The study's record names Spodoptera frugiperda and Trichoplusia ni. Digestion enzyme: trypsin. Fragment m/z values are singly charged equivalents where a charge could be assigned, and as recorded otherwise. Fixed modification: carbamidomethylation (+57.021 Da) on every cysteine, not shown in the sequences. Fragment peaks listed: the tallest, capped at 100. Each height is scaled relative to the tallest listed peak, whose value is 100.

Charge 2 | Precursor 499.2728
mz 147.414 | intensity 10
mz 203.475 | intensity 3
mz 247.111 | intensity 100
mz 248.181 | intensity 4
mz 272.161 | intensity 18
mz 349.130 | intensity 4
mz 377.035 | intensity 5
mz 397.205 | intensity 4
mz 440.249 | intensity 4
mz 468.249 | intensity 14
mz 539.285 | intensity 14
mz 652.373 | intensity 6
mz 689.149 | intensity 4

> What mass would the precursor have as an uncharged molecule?
Multiplying (m/z − 1.00728) by 2 gives a neutral mass of 996.531 Da.

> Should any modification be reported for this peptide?
Nope.

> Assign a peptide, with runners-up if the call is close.
APDLAALVPM
Estimated probability: 0.99

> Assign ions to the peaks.
* 247.111 = y2
* 397.205 = b4
* 468.249 = b5
* 539.285 = b6
* 652.373 = b7

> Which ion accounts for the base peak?
The m/z 247.111 peak is y2, meaning the last 2 residues (PM), charge 1+.

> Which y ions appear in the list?
y2.

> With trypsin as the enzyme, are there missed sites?
Missed sites: 0.